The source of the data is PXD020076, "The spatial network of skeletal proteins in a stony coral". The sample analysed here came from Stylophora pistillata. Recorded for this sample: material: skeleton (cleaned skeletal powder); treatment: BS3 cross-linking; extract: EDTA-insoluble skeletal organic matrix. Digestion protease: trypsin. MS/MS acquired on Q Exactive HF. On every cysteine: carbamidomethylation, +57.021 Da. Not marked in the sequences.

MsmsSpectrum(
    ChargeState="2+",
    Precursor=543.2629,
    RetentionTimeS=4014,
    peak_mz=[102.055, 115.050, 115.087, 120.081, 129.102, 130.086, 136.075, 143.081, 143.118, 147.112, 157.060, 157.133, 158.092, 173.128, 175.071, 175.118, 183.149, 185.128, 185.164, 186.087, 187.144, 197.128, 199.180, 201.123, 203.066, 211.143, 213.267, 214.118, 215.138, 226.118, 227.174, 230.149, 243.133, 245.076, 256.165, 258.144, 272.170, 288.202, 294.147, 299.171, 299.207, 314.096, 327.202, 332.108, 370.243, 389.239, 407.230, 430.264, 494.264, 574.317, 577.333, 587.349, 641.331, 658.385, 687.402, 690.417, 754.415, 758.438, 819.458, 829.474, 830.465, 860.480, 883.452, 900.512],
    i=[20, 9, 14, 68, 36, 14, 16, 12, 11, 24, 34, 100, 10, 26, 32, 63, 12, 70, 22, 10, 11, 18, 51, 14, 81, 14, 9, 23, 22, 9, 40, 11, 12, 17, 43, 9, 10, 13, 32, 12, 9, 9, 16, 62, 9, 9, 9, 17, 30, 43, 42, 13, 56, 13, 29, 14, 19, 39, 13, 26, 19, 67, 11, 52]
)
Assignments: 147.112: y1 +K; 294.147: y2 +M(+15.99); 407.230: y3 +L; 494.264: y4 +S; 641.331: y5 +F; 754.415: y6 +I; 883.452: y7 +E; 203.066: b2 +SD; 332.108: b3 +E; 129.102: y1-H2O; 130.086: y1-NH3; 230.149: y2-CH4SO; 430.264: y4-CH4SO; 577.333: y5-CH4SO; 690.417: y6-CH4SO; 819.458: y7-CH4SO; 314.096: b3-H2O; 175.071: a2; 102.055: immonium E; 120.081: immonium F
Best candidate: SDEIFSLM(+15.99)K
Estimated confidence: 99%
Mods: oxidation on M8
Precursor error: +0.2 ppm
Share of listed intensity explained: 36%
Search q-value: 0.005
Specificity: one end was not made by the enzyme